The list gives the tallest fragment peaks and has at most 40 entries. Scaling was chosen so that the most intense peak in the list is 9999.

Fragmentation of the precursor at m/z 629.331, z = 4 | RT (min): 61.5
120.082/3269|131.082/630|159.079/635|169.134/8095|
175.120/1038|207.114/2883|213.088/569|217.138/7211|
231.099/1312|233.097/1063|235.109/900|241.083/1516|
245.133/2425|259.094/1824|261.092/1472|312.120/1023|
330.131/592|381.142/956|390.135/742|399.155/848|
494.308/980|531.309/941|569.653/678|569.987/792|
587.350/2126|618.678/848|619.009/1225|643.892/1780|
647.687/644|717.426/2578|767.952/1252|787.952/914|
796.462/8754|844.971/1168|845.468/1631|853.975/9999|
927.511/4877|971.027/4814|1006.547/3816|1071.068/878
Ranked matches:
1. LMEEASFDGTFLWKITNVTRR | 0.99
Share of listed intensity explained: 88%
From protein: TNF receptor-associated factor 1 (TRAF1, Q13077)
Residues: 259-279
Order not fixed by the main ion series: L1-M2, K14-R20
What each peak is: 120.082 (imm. F), 131.082 (AS-28 internal), 159.079 (AS internal), 175.120 (y1), 207.114 (SF-28 internal), 217.138 (a2), 231.099 (EE-28 internal), 233.097 (ME-28 internal), 235.109 (SF internal), 241.083 (EE-18 internal), 245.133 (b2), 259.094 (EE internal), 261.092 (ME internal), 312.120 (EEA-18 internal), 330.131 (EEA internal), 390.135 (MEE internal), 494.308 (y8^2), 531.309 (y13^3), 569.653 (y14^3), 569.987 (y14^3 M+1), 587.350 (y9^2), 618.678 (y15^3), 619.009 (y15^3 M+1), 643.892 (y10^2), 647.687 (y16^3), 717.426 (y11^2), 767.952 (y12^2), 787.952 (y13-17^2), 796.462 (y13^2), 844.971 (y14-18^2), 845.468 (y14-17^2), 853.975 (y14^2), 927.511 (y15^2), 971.027 (y16^2), 1006.547 (y17^2), 1071.068 (y18^2)

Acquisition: The biological material was derived from Homo sapiens. Proteolysis was carried out with trypsin. The technique used to fragment the peptides was HCD.